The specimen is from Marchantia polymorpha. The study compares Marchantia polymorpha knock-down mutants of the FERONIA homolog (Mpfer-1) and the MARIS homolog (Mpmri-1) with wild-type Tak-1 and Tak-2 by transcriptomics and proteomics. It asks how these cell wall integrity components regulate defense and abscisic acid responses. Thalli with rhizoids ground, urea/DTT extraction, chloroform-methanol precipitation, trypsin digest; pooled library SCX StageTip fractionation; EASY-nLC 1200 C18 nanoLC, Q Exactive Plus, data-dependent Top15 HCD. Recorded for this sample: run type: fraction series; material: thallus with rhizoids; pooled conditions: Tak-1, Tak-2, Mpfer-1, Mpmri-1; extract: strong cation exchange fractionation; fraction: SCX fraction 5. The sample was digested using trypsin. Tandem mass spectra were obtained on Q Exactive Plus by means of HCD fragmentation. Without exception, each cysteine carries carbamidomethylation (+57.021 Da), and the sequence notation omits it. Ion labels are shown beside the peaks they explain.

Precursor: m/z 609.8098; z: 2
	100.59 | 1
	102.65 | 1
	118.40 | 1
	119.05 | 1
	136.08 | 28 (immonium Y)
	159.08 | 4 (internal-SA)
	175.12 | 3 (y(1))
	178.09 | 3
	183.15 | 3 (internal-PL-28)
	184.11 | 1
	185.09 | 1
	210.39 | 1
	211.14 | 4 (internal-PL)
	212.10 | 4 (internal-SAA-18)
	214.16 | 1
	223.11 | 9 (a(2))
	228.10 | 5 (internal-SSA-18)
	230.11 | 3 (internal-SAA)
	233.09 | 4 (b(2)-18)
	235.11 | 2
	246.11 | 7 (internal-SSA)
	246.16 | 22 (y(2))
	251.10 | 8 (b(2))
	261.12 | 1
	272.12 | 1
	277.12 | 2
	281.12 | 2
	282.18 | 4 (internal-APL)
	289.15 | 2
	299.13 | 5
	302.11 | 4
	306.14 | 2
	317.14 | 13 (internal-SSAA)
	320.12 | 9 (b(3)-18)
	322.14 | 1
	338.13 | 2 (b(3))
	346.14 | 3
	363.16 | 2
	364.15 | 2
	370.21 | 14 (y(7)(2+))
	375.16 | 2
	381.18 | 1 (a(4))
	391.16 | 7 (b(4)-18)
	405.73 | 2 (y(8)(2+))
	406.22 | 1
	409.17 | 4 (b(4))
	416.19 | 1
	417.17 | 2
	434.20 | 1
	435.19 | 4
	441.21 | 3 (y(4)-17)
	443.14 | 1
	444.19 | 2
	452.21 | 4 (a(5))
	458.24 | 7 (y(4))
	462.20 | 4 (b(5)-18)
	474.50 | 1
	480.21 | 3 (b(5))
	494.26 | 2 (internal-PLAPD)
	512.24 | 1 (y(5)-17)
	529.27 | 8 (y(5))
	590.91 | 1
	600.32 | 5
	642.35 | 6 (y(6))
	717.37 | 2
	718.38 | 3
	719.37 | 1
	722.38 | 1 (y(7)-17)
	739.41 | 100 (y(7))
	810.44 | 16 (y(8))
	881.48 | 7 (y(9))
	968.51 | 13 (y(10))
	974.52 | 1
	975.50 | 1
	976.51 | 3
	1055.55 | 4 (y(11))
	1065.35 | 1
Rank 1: YSSAAPLAPDAR
P(correct): 0.99
Mods: none | Chemical formula: C53H83N15O18 | Calculated mass: 1217.6041 Da | Cleavages seen: 10 of 11 | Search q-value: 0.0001 | Neutral mass: 1217.605 Da | Residues the ladder does not order: P9-D10